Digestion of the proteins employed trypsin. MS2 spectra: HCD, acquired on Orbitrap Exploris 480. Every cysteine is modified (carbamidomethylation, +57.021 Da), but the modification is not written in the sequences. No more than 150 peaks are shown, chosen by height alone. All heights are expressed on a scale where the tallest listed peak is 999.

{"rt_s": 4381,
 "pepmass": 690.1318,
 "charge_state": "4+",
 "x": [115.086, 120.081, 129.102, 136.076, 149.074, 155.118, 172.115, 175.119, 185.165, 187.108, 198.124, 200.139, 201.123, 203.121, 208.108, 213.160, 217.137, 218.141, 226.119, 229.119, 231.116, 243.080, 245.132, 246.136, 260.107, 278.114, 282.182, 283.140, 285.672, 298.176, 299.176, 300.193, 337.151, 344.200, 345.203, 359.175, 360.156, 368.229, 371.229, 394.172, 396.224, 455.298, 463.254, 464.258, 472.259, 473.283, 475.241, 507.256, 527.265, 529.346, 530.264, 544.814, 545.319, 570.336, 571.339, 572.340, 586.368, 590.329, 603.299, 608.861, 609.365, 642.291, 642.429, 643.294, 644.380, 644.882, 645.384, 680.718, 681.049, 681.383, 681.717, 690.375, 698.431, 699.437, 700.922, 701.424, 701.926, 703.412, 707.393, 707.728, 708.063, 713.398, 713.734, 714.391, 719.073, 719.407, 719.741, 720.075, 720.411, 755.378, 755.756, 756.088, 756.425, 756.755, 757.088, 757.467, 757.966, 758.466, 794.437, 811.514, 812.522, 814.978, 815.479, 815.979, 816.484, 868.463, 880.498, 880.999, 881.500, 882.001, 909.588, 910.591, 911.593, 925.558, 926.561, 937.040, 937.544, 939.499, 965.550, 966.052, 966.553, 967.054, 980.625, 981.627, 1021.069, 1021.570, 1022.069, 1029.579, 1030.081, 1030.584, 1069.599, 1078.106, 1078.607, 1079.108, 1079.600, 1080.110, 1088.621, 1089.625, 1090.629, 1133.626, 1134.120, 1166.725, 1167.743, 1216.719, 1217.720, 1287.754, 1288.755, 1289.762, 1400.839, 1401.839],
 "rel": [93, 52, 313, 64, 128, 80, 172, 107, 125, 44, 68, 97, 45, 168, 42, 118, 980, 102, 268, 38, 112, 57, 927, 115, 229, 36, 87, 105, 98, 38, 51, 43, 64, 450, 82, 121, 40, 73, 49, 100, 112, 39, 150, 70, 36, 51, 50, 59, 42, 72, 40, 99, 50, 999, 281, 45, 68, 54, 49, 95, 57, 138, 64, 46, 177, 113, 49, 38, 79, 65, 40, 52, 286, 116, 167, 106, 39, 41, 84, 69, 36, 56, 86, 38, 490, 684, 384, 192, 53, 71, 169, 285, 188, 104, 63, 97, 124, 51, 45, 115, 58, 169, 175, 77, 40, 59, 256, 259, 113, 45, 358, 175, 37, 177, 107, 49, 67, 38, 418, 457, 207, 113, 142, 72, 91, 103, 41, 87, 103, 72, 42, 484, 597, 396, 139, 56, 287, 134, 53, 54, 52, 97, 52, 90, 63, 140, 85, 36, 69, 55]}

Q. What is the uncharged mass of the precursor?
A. It comes to 2756.498 Da, via (m/z − 1.00728) × 4.

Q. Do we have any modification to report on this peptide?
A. None.

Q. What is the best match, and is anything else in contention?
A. MLVMQPQGLMDIIAKYNIKPGAVAR (confidence 99%)

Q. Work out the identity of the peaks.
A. y1 (175.119); y5 (473.283); y6 (570.336); y6^2+ (285.672); y7 (698.431); y8 (811.514); y9 (925.558); y10 (1088.621); y10^2+ (544.814); y11 (1216.719); y11^2+ (608.861); y12 (1287.754); y12^2+ (644.380); y13 (1400.839); y13^2+ (700.922); y14^2+ (757.467); y15^2+ (814.978); y16^2+ (880.498); y17^2+ (937.040); y18^2+ (965.550); y19^2+ (1029.579); y20^2+ (1078.106); y20^3+ (719.073); b2 (245.132); b3 (344.200); b4 (475.241); b5 (603.299); y19-17^2+ (1021.069); y20-17^2+ (1069.599); y21-17^2+ (1133.626); a2 (217.137); int LV-28 (185.165); int QP-28 (198.124); int AK (200.139); int DI-28 (201.123); int VM-28 (203.121); int LV (213.160); int QP (226.119); int DI (229.119); int VM (231.116); int MQ (260.107); int YN (278.114); int PQG (283.140); int VMQ (359.175); int LMD (360.156); int PQGL (396.224); int LVMQ (472.259); int PQGLM (527.265); int PQGLMD (642.291); Y immonium (136.076); a2 isotope (218.141); b2 isotope (246.136); b3 isotope (345.203); y10^2+ isotope (545.319); y6 isotope (571.339); y6 2nd isotope (572.340); y11^2+ isotope (609.365); int PQGLMD isotope (643.294); y12^2+ isotope (644.882); y12^2+ 2nd isotope (645.384); y7 isotope (699.437); y13^2+ isotope (701.424); y13^2+ 2nd isotope (701.926); y20^3+ isotope (719.407); y20^3+ 2nd isotope (719.741); y20^3+ 3rd isotope (720.075); y14^2+ isotope (757.966); y14^2+ 2nd isotope (758.466); y8 isotope (812.522); y15^2+ isotope (815.479); y15^2+ 2nd isotope (815.979); y15^2+ 3rd isotope (816.484); y16^2+ isotope (880.999); y16^2+ 2nd isotope (881.500); y16^2+ 3rd isotope (882.001); y9 isotope (926.561); y17^2+ isotope (937.544); y18^2+ isotope (966.052); y18^2+ 2nd isotope (966.553); y18^2+ 3rd isotope (967.054); y19-17^2+ isotope (1021.570); y19-17^2+ 2nd isotope (1022.069); y19^2+ isotope (1030.081); y19^2+ 2nd isotope (1030.584); y20^2+ isotope (1078.607); y20^2+ 2nd isotope (1079.108); y10 isotope (1089.625); y10 2nd isotope (1090.629); y21-17^2+ isotope (1134.120); y11 isotope (1217.720); y12 isotope (1288.755); y12 2nd isotope (1289.762); y13 isotope (1401.839)

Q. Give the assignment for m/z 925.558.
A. m/z 925.558 represents y9, namely the last 9 residues (NIKPGAVAR), charge 1+.

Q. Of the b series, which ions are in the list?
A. b2, b3, b4 and b5.